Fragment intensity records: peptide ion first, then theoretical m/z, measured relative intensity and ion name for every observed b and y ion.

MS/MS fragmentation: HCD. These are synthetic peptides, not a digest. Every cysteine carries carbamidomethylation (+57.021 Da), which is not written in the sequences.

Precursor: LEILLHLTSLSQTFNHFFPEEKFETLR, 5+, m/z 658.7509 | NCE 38
175.119; 0.39 "y1" / 243.134; 0.73 "b2" / 356.218; 0.15 "b3" / 389.251; 0.30 "y3"
397.232; 0.08 "y6++" / 518.293; 0.39 "y4" / 574.801; 0.21 "y9++" / 648.335; 0.10 "y10++"
665.362; 1.00 "y5" / 719.445; 0.10 "b6" / 790.399; 0.10 "y12++" / 793.457; 0.20 "y6"
920.954; 0.07 "y14++" / 922.499; 0.16 "y7" / 924.504; 0.08 "b16++" / 971.478; 0.15 "y15++"
1051.542; 0.10 "y8" / 1079.024; 0.08 "y17++" / 1148.595; 0.51 "y9" / 1179.082; 0.07 "y19++"
1295.663; 0.28 "y10" / 1442.731; 0.12 "y11"

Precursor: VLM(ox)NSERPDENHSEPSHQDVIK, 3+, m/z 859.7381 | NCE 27
147.113; 0.29 "y1" / 213.160; 0.14 "b2" / 260.197; 0.20 "y2" / 359.265; 0.14 "y3"
638.818; 0.15 "y11++" / 719.823; 0.41 "b12++" / 760.360; 0.27 "y13++" / 763.339; 0.21 "b13++"
827.860; 0.81 "b14++" / 923.495; 1.00 "y8" / 1052.488; 0.21 "y18++" / 1058.494; 0.20 "b9"
1109.510; 0.19 "y19++" / 1109.974; 0.47 "b19++" / 1139.569; 0.22 "y10" / 1159.509; 0.19 "b20++"
1183.027; 0.15 "y20++" / 1216.051; 0.35 "b21++" / 1301.579; 0.14 "b11"

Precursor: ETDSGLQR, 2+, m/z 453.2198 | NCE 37
175.119; 0.89 "y1" / 231.098; 0.05 "b2" / 303.178; 0.38 "y2" / 416.262; 0.29 "y3"
473.283; 0.81 "y4" / 560.315; 1.00 "y5" / 675.342; 0.60 "y6" / 776.390; 0.07 "y7"

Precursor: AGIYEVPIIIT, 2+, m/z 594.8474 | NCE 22
120.066; 0.22 "y1" / 233.150; 0.32 "y2" / 242.150; 0.07 "b3" / 346.234; 0.03 "y3"
405.213; 0.03 "b4" / 534.256; 0.08 "b5" / 556.370; 0.41 "y5" / 633.324; 0.43 "b6"
655.439; 0.11 "y6" / 843.461; 0.32 "b8" / 956.545; 1.00 "b9" / 1069.629; 0.16 "b10"

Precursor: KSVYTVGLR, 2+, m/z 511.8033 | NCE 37
175.119; 0.31 "y1" / 216.134; 0.12 "b2" / 288.203; 0.03 "y2" / 315.203; 0.06 "b3"
345.224; 0.15 "y3" / 354.706; 0.01 "y6++" / 444.293; 0.18 "y4" / 478.266; 0.02 "b4"
545.341; 0.43 "y5" / 579.314; 0.01 "b5" / 678.382; 0.01 "b6" / 708.404; 0.68 "y6"
735.404; 0.01 "b7" / 807.472; 0.48 "y7" / 848.488; 0.01 "b8" / 894.504; 1.00 "y8"

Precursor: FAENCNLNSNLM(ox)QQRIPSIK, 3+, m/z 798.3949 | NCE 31
147.113; 0.28 "y1" / 219.113; 1.00 "b2" / 260.197; 0.18 "y2" / 347.229; 0.07 "y3"
348.155; 0.25 "b3" / 421.266; 0.03 "y7++" / 444.282; 0.98 "y4" / 462.198; 0.23 "b4"
485.296; 0.04 "y8++" / 557.366; 0.12 "y5" / 558.813; 0.09 "y9++" / 615.355; 0.12 "y10++"
622.229; 0.04 "b5" / 672.377; 0.15 "y11++" / 713.467; 0.16 "y6" / 715.893; 0.50 "y12++"
772.914; 1.00 "y13++" / 829.456; 0.60 "y14++" / 841.525; 0.13 "y7" / 886.478; 0.66 "y15++"
966.493; 0.50 "y16++" / 969.584; 0.20 "y8" / 1023.515; 0.44 "y17++" / 1088.036; 0.31 "y18++"
1116.619; 0.11 "y9" / 1123.554; 0.17 "y19++" / 1124.036; 0.10 "b19++" / 1229.703; 0.04 "y10"
1343.746; 0.03 "y11" / 1430.778; 0.06 "y12" / 1544.821; 0.08 "y13"

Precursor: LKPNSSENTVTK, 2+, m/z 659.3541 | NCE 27
147.113; 0.02 "y1" / 242.186; 0.32 "b2" / 248.160; 0.05 "y2" / 339.239; 0.01 "b3"
347.229; 0.01 "y3" / 448.277; 0.01 "y4" / 453.282; 0.01 "b4" / 486.243; 0.01 "b9++"
538.765; 1.00 "y10++" / 562.320; 0.02 "y5" / 586.301; 0.01 "b11++" / 602.812; 0.11 "y11++"
691.362; 0.01 "y6" / 756.389; 0.01 "b7" / 778.394; 0.02 "y7" / 865.426; 0.06 "y8"
870.432; 0.01 "b8" / 971.479; 0.01 "b9" / 979.469; 0.04 "y9" / 1070.548; 0.02 "b10"
1076.522; 0.88 "y10" / 1171.595; 0.01 "b11"

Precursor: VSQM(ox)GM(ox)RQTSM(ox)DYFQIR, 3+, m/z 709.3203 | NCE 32
175.119; 0.50 "y1" / 187.108; 0.38 "b2" / 288.203; 0.13 "y2" / 315.166; 0.20 "b3"
416.262; 0.17 "y3" / 538.247; 0.15 "y8++" / 563.330; 0.59 "y4" / 726.393; 0.73 "y5"
730.851; 0.18 "y11++" / 832.880; 0.74 "y13++" / 841.420; 0.63 "y6" / 906.397; 1.00 "y14++"
970.427; 0.17 "y15++" / 988.456; 0.27 "y7" / 1013.943; 0.17 "y16++" / 1075.488; 0.30 "y8"

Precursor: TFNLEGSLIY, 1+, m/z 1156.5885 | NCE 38
182.081; 0.01 "y1" / 249.123; 0.85 "b2" / 295.165; 0.04 "y2" / 363.166; 1.00 "b3"
476.250; 0.26 "b4" / 605.293; 0.05 "b5" / 662.314; 0.03 "b6" / 749.346; 0.03 "b7"

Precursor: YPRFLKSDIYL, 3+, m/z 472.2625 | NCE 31
132.102; 1.00 "y1" / 295.165; 0.21 "y2" / 403.240; 0.12 "b6++" / 417.224; 0.08 "b3"
446.756; 0.09 "b7++" / 504.269; 0.90 "b8++" / 560.811; 0.32 "b9++" / 564.293; 0.15 "b4"
677.377; 0.43 "b5" / 805.472; 0.34 "b6" / 892.504; 0.08 "b7" / 1007.531; 0.41 "b8"

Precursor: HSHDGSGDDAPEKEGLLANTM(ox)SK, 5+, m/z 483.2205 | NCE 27
147.113; 0.04 "y1" / 225.098; 0.03 "b2" / 234.145; 0.07 "y2" / 298.639; 0.02 "y5++"
311.122; 0.02 "b6++" / 334.158; 0.03 "y6++" / 339.633; 0.04 "b7++" / 381.180; 0.09 "y3"
397.147; 0.23 "b8++" / 454.660; 1.00 "b9++" / 478.582; 0.05 "y13+++" / 482.228; 0.21 "y4"
488.199; 0.04 "b14+++" / 490.179; 0.56 "b10++" / 507.206; 0.26 "b15+++" / 544.901; 0.16 "b16+++"
596.271; 0.51 "y5" / 604.321; 0.04 "y11++" / 667.308; 0.40 "y6" / 717.369; 0.13 "y13++"
731.795; 0.04 "b14++" / 760.306; 0.46 "b15++" / 780.392; 0.04 "y7" / 816.848; 0.35 "b16++"
908.313; 0.06 "b9" / 979.350; 0.20 "b10" / 1205.445; 0.03 "b12"